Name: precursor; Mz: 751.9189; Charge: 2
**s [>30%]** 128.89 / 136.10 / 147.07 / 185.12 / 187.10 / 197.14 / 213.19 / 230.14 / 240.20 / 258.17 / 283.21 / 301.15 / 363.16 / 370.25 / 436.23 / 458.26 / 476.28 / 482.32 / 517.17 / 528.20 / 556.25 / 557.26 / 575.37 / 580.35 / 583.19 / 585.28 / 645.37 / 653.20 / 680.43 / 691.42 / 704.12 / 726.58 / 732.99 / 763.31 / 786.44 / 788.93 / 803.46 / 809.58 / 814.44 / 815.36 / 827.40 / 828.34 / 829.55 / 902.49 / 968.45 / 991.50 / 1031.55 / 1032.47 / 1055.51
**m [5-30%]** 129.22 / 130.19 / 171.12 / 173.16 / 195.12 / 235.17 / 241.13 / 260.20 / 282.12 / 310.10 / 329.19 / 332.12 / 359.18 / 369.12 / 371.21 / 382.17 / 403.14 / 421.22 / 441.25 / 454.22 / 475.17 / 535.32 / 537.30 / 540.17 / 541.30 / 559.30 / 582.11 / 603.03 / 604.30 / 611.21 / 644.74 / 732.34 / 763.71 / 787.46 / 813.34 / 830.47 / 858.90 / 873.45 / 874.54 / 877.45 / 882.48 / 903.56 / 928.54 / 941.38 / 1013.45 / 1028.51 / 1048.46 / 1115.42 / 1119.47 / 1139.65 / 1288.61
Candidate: LTEKEVDIVLSEK [confident]
Modified residues: none; Molecular formula: C66H115N15O24; Precursor error: -0.5 ppm; Backbone bonds with an ion: 10 of 12
Matched peaks:
ion	m/z
y1	147.07
y3	363.16
y4	476.28
y5	575.37
y7	803.46
y8	902.49
y9	1031.55
y10++	580.35
y11	1288.61
y11++	644.74
b7	815.36
b8	928.54
b2-H2O	197.14
b4-H2O	454.22
a2	187.10
y8 iso1	903.56
y9 iso1	1032.47

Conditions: Taxonomy: Trichodesmium erythraeum IMS101. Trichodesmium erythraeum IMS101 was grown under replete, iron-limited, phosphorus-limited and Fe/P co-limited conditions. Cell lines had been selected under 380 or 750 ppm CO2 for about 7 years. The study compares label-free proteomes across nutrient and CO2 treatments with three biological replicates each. Conditions of this sample: strain: IMS101. Cleavage enzyme: trypsin. These spectra were measured on Orbitrap Fusion. Expect fragment mass errors of up to 0.5 m/z.